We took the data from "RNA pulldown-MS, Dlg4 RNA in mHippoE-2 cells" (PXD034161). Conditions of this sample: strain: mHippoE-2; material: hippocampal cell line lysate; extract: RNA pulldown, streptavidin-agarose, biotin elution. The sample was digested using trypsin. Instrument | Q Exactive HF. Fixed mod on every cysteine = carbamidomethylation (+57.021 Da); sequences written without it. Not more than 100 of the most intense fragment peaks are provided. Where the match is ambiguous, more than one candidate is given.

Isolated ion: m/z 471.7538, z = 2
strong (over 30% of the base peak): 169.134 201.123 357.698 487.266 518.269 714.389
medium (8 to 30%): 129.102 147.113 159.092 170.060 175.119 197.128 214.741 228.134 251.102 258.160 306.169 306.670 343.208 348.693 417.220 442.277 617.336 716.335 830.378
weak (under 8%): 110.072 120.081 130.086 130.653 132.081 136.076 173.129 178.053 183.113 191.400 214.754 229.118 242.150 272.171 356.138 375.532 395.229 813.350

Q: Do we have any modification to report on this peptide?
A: No modifications to list.

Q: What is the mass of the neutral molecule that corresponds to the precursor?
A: That works out to 941.493 Da: (m/z − 1.00728) × 2.

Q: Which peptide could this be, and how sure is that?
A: DIPVTGANR
Estimated probability: 99%
Could also be: none close

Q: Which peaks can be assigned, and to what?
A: int PV-CO (169.134); y1 (175.119); int PV (197.128); a2 (201.123); b2 (229.118); y7-H2O++ (348.693); y7++ (357.698); y4 (417.220); y5 (518.269); y6 (617.336); y7 (714.389)